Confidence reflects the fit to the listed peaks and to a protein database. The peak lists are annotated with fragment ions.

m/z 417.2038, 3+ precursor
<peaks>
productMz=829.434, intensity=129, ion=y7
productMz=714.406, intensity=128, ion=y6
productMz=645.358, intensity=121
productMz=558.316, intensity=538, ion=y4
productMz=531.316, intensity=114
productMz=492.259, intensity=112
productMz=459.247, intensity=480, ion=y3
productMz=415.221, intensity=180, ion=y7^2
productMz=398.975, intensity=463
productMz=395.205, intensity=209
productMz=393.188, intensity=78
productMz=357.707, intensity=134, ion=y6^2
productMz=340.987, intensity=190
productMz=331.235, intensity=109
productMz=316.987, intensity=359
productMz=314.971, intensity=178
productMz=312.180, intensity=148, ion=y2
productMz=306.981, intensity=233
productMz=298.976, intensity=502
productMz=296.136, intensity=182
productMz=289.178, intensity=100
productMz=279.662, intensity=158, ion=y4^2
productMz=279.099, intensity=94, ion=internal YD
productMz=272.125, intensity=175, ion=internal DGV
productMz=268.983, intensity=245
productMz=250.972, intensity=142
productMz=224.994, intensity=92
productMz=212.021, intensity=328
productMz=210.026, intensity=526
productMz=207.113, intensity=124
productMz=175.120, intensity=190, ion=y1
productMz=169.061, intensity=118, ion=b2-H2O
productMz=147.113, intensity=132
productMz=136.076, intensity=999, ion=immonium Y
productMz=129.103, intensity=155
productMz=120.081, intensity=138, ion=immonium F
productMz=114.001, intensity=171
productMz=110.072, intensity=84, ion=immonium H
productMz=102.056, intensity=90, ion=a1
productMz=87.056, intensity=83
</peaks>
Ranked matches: {"EGAYDGVVFHR": "confident"}
Mods: none | Molecular formula: C56H80N16O17 | Monoisotopic mass: 1248.5887 Da | Intensity explained: 43% | Observed mass: 1248.590 Da | Order not fixed by the main ion series: E1-Y4, G6-V7
Apparently also in the isolation window: SAHVPLNAEALK, 3+, precursor 417.23. Ions: y1 147.113, b3 296.136, y3 331.235, b4 395.205, b5 492.259, y5 531.316, y6 645.358

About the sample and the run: Proteins were subjected to digestion with trypsin. The experiment used Q Exactive as its mass spectrometer.